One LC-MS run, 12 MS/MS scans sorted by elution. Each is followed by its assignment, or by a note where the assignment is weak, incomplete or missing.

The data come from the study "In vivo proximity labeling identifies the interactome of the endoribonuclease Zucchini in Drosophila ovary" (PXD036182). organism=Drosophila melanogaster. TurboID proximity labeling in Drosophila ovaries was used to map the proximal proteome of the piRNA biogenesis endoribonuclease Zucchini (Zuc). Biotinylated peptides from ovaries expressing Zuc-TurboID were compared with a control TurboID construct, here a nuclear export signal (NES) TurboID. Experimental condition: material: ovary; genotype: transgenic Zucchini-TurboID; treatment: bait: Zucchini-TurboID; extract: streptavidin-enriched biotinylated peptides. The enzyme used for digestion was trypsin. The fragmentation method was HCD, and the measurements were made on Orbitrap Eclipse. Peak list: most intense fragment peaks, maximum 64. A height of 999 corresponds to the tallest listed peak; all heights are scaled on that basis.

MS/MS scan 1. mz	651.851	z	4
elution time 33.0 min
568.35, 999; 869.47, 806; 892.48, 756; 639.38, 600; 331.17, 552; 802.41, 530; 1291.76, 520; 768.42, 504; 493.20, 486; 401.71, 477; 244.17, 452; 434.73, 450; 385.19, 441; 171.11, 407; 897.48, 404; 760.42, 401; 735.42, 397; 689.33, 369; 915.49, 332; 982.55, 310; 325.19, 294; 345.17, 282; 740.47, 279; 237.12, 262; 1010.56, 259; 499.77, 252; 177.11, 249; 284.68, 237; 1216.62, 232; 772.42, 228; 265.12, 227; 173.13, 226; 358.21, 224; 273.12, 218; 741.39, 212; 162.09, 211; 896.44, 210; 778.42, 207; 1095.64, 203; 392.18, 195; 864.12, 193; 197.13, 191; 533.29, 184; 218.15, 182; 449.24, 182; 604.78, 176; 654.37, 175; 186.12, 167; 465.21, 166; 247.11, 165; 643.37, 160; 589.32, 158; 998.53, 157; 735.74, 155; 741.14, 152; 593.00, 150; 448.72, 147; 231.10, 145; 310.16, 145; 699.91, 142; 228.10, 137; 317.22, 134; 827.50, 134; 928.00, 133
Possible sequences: {"[Carbamidomethyl]-SQQSAGKEYVAIFKLHGAVESVAK": "30%"}
Peak labels:
  897.48 y9
  760.42 y8
  735.42 y14^2+
  1010.56 y10
  273.12 b2
  533.29 y5
  218.15 y2
  449.24 y9^2+
  643.37 y12^2+
  699.91 y13^2+
  317.22 y3

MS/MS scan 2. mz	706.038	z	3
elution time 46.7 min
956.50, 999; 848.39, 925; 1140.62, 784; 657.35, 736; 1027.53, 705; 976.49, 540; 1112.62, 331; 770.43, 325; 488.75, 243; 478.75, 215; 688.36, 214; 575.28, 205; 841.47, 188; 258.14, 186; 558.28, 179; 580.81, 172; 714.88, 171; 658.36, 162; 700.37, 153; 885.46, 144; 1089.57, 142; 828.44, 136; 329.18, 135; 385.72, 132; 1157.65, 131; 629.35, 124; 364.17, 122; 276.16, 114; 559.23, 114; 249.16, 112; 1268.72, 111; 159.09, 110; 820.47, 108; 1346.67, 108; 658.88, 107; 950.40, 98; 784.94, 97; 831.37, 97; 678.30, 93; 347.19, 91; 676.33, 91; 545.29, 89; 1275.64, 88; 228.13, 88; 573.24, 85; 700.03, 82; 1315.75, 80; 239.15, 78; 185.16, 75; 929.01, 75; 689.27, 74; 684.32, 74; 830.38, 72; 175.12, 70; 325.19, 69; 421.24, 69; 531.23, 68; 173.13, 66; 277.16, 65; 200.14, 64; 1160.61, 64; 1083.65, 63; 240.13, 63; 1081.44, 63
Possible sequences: {"[Carbamidomethyl]-VRMNVLADALKC[Carbamidomethyl]INNAEK": "30%", "VRM[Carbamidomethyl]NVLADALKC[Carbamidomethyl]INNAEK": "25%"}
The site of the modification is ambiguous.
Peak labels for the leading candidate:
  956.50 b8
  848.39 y7
  1140.62 b10
  657.35 b5
  1027.53 b9
  976.49 y8
  1112.62 a10
  770.43 b6
  488.75 y8^2+
  478.75 b8^2+
  688.36 y6
  575.28 y5
  841.47 b7
  258.14 y2-H2O
  558.28 b4
  580.81 y10^2+
  714.88 b12^2+
  700.37 parent-NH3^3+
  885.46 b15^2+
  1089.57 y9
  828.44 b14^2+
  329.18 b5^2+
  385.72 b6^2+
  629.35 a5
  276.16 y2
  1268.72 b11
  1346.67 y12
  831.37 y7-NH3
  347.19 y3
  545.29 y9^2+
  1275.64 y11
  228.13 int IN
  700.03 parent-H2O^3+
  830.38 y7-H2O
  421.24 b7^2+
  200.14 int IN-CO
  1160.61 y10

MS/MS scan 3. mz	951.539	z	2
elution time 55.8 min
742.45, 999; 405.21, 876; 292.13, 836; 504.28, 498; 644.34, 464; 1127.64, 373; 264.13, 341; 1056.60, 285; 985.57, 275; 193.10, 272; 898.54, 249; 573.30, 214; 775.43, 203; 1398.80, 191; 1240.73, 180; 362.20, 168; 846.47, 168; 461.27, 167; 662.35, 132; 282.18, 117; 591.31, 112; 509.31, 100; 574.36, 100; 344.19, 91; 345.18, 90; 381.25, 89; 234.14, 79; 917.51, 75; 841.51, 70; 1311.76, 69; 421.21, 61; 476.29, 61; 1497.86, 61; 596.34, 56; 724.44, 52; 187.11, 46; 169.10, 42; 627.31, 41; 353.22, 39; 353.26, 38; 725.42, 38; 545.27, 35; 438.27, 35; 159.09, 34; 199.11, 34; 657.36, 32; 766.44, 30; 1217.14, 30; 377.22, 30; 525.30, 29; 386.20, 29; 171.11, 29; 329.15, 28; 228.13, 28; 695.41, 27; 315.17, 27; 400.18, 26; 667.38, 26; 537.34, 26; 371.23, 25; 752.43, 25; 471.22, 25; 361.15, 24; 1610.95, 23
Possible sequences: {"[Carbamidomethyl]-YALVSAIAASGVPALVQSK": "75%"}
Peak labels:
  742.45 y7
  405.21 b3
  292.13 b2
  504.28 b4
  644.34 b6-H2O
  1127.64 y12
  264.13 a2
  1056.60 y11
  985.57 y10
  193.10 a1
  898.54 y9
  573.30 b5-H2O
  775.43 b7
  1398.80 y15
  1240.73 y13
  362.20 y3
  846.47 b8
  461.27 y4
  662.35 b6
  282.18 int PAL
  591.31 b5
  509.31 int PALVQ
  574.36 y5
  344.19 y3-H2O
  345.18 y3-NH3
  381.25 int VPAL
  234.14 y2
  917.51 b9
  841.51 y8
  1311.76 y14
  476.29 a4
  1497.86 y16
  596.34 int PALVQS
  724.44 y7-H2O
  187.11 int VS
  169.10 int PA
  725.42 y7-NH3
  377.22 a3
  228.13 int VQ
  315.17 int VQS
  371.23 int ALVS
  1610.95 y17

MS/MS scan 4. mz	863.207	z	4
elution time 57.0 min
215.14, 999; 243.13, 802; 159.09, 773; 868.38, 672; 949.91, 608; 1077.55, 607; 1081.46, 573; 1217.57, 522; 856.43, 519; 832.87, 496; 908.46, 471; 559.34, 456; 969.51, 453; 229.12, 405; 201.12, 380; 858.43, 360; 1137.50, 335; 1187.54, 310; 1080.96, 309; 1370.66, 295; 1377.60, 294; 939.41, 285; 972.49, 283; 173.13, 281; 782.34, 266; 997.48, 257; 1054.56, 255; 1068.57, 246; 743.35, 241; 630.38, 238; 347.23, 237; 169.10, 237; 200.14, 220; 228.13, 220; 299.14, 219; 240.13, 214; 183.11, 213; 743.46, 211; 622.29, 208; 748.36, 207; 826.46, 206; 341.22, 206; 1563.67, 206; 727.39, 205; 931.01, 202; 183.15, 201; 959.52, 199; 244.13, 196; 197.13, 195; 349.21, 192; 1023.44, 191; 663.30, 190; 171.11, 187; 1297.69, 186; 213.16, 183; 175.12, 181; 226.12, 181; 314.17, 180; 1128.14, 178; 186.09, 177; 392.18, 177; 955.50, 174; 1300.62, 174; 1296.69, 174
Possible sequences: {"IDYYGGMVKTYQLAGEGQYGTLLK[Carbamidomethyl]LAPITTK": "15%", "IDYYGGMVK[Carbamidomethyl]TYQLAGEGQYGTLLKLAPITTK": "15%"}
The site of the modification is ambiguous.
Peak labels for the leading candidate:
  559.34 y5
  229.12 b2
  201.12 a2
  630.38 y6
  743.46 y7
  959.52 y18^2+
  349.21 y3
  392.18 b3

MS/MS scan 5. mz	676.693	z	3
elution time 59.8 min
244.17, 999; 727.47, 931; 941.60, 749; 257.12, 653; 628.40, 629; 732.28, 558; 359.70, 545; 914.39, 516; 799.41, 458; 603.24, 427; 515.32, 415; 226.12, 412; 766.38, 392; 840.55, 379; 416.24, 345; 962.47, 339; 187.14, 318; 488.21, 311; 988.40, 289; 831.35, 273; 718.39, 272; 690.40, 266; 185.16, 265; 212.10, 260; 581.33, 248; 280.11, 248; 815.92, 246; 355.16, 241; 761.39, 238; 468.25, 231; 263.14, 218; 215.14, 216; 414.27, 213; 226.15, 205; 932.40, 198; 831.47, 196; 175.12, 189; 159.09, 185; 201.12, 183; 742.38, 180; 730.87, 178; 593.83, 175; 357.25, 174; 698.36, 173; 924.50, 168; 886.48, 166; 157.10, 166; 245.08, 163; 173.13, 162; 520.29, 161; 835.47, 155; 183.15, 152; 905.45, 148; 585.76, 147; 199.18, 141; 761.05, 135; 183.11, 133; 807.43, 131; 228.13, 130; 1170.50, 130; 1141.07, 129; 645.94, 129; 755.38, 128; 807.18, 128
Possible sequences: {"[Carbamidomethyl]-AQPGFGEDEVTIVLTGLPK": "65%"}
Peak labels:
  244.17 y2
  727.47 y7
  941.60 y9
  257.12 b2
  628.40 y6
  603.24 int PGFGED
  515.32 y5
  840.55 y8
  488.21 int PGFGE
  988.40 b9
  414.27 y4
  226.15 y2-H2O
  357.25 y3
  886.48 y17^2+
  1170.50 b11-H2O

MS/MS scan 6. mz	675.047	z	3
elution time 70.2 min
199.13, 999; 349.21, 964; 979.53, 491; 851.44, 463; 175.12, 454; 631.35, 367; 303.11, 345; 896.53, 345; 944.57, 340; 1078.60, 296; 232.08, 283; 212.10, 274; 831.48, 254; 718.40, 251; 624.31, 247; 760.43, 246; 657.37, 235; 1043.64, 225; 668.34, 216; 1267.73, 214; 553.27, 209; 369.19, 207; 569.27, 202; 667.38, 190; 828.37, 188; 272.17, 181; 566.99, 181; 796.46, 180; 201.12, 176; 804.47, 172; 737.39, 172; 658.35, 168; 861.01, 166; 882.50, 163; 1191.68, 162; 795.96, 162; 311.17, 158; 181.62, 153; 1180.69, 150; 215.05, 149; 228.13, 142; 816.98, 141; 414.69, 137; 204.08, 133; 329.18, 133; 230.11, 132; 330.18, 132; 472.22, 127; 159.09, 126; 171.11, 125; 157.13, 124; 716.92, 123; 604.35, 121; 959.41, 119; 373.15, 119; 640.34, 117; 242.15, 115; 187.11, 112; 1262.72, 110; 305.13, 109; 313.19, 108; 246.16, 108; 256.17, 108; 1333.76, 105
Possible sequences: {"AC[Carbamidomethyl]AIQVLSHVLLNFK[Carbamidomethyl]PR": "75%"}
Peak labels:
  175.12 y1
  303.11 b3
  896.53 y15^2+
  944.57 y7
  232.08 b2
  831.48 y6
  718.40 y5
  1043.64 y8
  1267.73 y10
  272.17 y2
  796.46 y13-NH3^2+ M+1
  804.47 y13^2+
  861.01 y14^2+
  795.96 y13-NH3^2+
  1180.69 y9
  204.08 a2
  604.35 y4
  313.19 int AIQ

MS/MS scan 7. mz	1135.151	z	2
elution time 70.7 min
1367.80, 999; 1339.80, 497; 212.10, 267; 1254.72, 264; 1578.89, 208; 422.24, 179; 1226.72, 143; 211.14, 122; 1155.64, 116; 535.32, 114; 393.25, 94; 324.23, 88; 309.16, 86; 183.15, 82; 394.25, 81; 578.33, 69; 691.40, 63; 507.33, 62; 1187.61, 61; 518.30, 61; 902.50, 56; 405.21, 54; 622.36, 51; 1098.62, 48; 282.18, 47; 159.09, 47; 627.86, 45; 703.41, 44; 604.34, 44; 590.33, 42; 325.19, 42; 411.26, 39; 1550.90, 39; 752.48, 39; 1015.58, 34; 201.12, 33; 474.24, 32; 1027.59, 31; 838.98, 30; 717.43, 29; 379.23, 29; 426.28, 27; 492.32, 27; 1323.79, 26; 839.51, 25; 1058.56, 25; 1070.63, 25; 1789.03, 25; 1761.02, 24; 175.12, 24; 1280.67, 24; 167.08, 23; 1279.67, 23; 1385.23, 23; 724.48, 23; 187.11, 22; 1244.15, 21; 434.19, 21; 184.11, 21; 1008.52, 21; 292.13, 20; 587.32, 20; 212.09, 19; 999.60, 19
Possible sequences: {"RGVIINVSSTAGVIPNPLLSVY": "90%"}
PTMs: none; Monoisotopic mass: 2268.2842 Da; Explained intensity: 78%; Protein: RH59310p (spidey, Q9W3N1); Residues: 185-206
Peak labels:
  1367.80 b14
  1339.80 a14
  212.10 int PN
  1254.72 b13
  1578.89 b16
  422.24 int IPNP
  1226.72 a13
  211.14 int IP
  1155.64 b12
  535.32 int PNPLL
  324.23 int PLL
  309.16 int PNP
  183.15 int IP-CO
  578.33 b12^2+
  691.40 y6
  902.50 y8
  622.36 int PNPLLS
  1098.62 b11
  627.86 b13^2+
  325.19 int IPN
  411.26 int PLLS
  1550.90 a16
  752.48 b7
  1015.58 y9
  201.12 int LS
  1027.59 b10
  426.28 b4
  839.51 b8
  1070.63 a11
  1789.03 b18
  724.48 a7
  187.11 int VS
  184.11 int PN-CO
  999.60 a10

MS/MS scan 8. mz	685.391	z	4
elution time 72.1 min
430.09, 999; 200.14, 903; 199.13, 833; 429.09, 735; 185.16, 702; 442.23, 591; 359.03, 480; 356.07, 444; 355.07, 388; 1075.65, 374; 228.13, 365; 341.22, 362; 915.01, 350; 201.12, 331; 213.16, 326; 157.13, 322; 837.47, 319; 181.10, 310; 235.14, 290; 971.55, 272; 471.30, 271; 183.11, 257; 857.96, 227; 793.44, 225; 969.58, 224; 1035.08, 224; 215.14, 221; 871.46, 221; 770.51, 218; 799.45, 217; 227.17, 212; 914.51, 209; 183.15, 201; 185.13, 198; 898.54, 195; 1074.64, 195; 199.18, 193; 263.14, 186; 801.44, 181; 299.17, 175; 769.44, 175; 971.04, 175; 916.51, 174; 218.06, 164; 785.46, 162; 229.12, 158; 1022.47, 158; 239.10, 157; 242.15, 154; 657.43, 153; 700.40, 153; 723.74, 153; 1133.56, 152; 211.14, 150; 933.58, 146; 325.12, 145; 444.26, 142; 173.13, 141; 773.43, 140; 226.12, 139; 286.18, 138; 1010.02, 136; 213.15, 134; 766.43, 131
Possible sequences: {"NLLVEVQLLESKTYHALSNLPKAR at M+2": "99%"}
PTMs: none; Monoisotopic mass: 2735.5334 Da; Explained intensity: 26%; Protein: 26S proteasome non-ATPase regulatory subunit 11 (Rpn6, Q7KLV9); Residues: 164-187
Peak labels:
  200.14 a2
  228.13 b2
  341.22 b3
  915.01 y16^2+ M+1
  971.55 y17^2+ M+1
  471.30 y4
  857.96 y15^2+
  793.44 y14^2+
  969.58 y9
  1035.08 y18^2+
  799.45 y21^3+
  914.51 y16^2+
  898.54 y8
  971.04 y17^2+
  785.46 y7
  766.43 y20^3+

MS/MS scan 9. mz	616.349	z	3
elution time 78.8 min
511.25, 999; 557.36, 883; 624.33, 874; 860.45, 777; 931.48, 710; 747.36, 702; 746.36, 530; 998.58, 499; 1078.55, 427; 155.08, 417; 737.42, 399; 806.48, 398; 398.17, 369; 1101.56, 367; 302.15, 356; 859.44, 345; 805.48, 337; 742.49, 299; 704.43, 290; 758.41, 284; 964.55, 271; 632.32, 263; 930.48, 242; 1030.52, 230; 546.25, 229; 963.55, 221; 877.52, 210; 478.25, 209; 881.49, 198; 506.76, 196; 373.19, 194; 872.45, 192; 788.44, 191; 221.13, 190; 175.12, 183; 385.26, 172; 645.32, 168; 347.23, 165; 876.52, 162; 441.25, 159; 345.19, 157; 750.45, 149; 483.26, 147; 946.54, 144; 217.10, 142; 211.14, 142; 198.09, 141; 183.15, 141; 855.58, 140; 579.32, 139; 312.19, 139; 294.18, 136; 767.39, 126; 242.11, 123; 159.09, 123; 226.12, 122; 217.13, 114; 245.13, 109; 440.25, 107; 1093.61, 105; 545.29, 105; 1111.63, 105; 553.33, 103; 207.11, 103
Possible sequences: {"[Carbamidomethyl]-DPQILLFSATFPLTVK": "75%"}
Peak labels:
  511.25 b4
  557.36 y5
  624.33 b5
  737.42 b6
  398.17 b3
  805.48 y7
  704.43 y6
  963.55 y9
  347.23 y3
  876.52 y8
  483.26 a4
  312.19 int PLT
  294.18 int PLT-H2O
  242.11 a2

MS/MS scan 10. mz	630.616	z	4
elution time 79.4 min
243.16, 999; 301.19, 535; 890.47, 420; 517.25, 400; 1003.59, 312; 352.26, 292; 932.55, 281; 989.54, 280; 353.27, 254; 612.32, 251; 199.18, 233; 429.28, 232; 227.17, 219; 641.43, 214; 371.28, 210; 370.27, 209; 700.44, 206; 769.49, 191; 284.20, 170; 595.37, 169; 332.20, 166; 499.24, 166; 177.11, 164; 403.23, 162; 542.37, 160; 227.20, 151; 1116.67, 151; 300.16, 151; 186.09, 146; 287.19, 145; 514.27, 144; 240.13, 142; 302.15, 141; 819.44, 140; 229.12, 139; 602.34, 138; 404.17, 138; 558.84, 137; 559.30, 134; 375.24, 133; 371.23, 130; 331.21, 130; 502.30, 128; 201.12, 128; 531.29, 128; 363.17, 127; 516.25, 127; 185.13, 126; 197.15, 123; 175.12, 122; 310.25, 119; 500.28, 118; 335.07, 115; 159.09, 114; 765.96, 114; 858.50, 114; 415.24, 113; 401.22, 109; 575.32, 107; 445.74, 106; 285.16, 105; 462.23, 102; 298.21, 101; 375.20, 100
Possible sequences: {"ANVAKATYAVMGLLIAYQVLKPK[Carbamidomethyl]": "65%"}
Peak labels:
  301.19 y2
  890.47 b9
  1003.59 y8
  932.55 y7
  989.54 b10
  429.28 y3
  641.43 y5
  700.44 y12^2+
  769.49 y6
  284.20 int GLL
  542.37 y4
  1116.67 y9
  186.09 b2
  302.15 int AVM
  819.44 b8
  558.84 y9^2+
  502.30 y8^2+
  363.17 int AYQ
  765.96 y13^2+
  415.24 int MGLL
  401.22 b8-H2O^2+
  445.74 b9^2+
  285.16 b3
  462.23 int AYQV
  298.21 int LIA

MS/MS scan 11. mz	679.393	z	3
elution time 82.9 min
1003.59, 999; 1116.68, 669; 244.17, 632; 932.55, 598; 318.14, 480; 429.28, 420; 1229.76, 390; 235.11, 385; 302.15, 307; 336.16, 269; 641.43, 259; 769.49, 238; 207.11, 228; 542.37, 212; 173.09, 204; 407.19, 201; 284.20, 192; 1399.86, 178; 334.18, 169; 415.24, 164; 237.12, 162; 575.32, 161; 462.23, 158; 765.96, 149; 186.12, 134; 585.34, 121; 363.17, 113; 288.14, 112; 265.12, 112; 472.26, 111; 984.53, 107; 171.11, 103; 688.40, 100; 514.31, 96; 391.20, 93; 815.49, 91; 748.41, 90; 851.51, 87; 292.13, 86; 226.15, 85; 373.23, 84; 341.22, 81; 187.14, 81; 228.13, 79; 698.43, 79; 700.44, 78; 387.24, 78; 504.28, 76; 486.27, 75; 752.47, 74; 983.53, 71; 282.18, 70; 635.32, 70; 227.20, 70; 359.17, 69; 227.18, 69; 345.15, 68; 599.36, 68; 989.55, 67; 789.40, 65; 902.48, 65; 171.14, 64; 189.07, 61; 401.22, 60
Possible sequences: {"ATYAVMGLLIAYQVLK[Carbamidomethyl]PK": "90%"}
PTMs: carbamidomethylation on K16; Monoisotopic mass: 2035.1540 Da; Explained intensity: 83%; Protein: Neb-cGP, isoform A (Neb-cGP, Q9W2U8); Residues: 29-46
Peak labels:
  1003.59 y8
  1116.68 y9
  244.17 y2
  932.55 y7
  318.14 b3-H2O
  429.28 y3
  1229.76 y10
  235.11 int YA
  302.15 int AVM
  336.16 b3
  641.43 y5
  769.49 y6
  207.11 int YA-CO
  542.37 y4
  173.09 b2
  407.19 b4
  284.20 int GLL
  1399.86 y12
  334.18 int YAV
  415.24 int MGLL
  237.12 int TY-CO
  462.23 int AYQV
  765.96 y13^2+
  363.17 int AYQ
  288.14 int VMG
  265.12 int TY
  171.11 int AV
  391.20 int YQV
  815.49 y14^2+
  292.13 int YQ
  226.15 y2-H2O
  341.22 int QVL
  228.13 int QV
  700.44 y12^2+
  504.28 int YQVL
  752.47 y6-NH3
  359.17 int AVMG
  227.18 int LL
  789.40 b8-H2O
  902.48 b9-H2O
  189.07 int MG
  401.22 int VMGL

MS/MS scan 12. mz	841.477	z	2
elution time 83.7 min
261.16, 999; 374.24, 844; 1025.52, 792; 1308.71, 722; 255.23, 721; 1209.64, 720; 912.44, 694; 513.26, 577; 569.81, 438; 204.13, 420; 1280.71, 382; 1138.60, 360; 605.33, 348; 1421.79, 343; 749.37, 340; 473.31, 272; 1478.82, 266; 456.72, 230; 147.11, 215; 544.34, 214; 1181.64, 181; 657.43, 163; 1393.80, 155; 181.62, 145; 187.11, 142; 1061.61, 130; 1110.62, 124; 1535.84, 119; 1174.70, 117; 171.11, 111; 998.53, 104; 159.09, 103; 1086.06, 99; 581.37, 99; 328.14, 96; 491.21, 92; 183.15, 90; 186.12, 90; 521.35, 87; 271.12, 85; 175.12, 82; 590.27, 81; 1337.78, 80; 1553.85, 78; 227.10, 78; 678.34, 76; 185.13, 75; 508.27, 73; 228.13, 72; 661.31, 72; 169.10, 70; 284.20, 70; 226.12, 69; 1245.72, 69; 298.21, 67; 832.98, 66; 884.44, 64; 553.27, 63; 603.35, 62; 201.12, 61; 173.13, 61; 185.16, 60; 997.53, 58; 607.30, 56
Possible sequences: {"[Carbamidomethyl]-MRYVAAYLLAVLGGK": "50%", "M[Carbamidomethyl]RYVAAYLLAVLGGK": "10%"}
The site of the modification is ambiguous.
Peak labels for the leading candidate:
  261.16 y3
  374.24 y4
  1025.52 b8
  1308.71 b11
  1209.64 b10
  912.44 b7
  513.26 b8^2+
  569.81 b9^2+
  204.13 y2
  1280.71 a11
  1138.60 b9
  605.33 b10^2+
  1421.79 b12
  749.37 b6
  473.31 y5
  1478.82 b13
  456.72 b7^2+
  147.11 y1
  544.34 y6
  1181.64 a10
  657.43 y7
  1393.80 a12
  187.11 y2-NH3
  1110.62 a9
  1535.84 b14
  171.11 int VA
  328.14 b2-NH3
  491.21 b3-NH3
  186.12 y2-H2O
  590.27 b4-NH3
  1337.78 y13
  678.34 b5
  185.13 int LA
  228.13 int LGG
  661.31 b5-NH3
  284.20 int LAV
  298.21 int LLA
  884.44 a7
  997.53 a8
  607.30 b4